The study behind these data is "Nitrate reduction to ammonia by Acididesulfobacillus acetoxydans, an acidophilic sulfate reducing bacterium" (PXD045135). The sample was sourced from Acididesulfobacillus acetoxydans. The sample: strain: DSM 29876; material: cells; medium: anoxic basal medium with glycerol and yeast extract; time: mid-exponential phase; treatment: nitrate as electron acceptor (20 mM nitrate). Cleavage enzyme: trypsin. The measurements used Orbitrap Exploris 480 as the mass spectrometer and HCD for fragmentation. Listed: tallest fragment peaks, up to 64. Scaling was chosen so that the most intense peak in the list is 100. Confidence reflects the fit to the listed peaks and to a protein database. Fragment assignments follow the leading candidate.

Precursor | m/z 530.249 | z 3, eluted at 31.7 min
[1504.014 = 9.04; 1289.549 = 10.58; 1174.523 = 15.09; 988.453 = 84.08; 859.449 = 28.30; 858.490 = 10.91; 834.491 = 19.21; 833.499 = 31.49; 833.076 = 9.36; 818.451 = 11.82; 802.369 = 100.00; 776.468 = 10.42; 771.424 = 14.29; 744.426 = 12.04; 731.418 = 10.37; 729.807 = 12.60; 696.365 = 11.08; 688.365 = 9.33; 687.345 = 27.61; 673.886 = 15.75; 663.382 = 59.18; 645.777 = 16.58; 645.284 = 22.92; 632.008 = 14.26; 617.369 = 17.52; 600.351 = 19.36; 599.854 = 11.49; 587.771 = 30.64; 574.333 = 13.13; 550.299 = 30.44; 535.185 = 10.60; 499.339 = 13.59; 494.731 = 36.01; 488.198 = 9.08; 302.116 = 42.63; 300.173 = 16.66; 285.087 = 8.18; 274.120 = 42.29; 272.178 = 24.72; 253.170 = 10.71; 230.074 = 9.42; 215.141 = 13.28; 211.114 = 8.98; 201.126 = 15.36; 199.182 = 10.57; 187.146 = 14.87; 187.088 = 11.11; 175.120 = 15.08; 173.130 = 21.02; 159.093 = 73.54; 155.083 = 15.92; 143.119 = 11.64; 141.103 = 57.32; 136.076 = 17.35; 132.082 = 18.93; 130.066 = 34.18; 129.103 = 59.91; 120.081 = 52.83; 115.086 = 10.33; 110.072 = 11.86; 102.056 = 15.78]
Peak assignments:
m/z 102.056: imm. E
m/z 159.093: imm. W
m/z 175.120: y1
m/z 272.178: a2
m/z 300.173: b2
m/z 488.198: internal WDW
m/z 494.731: y8^2
m/z 587.771: y9^2
m/z 645.284: y10^2
m/z 687.345: y6
m/z 729.807: y11-17^2
m/z 802.369: y7
m/z 988.453: y8
m/z 1174.523: y9
m/z 1289.549: y10
Candidates:
* IWDWWDEN(-nh3)GKTR - 0.70
Precursor neutral mass: 1587.725 Da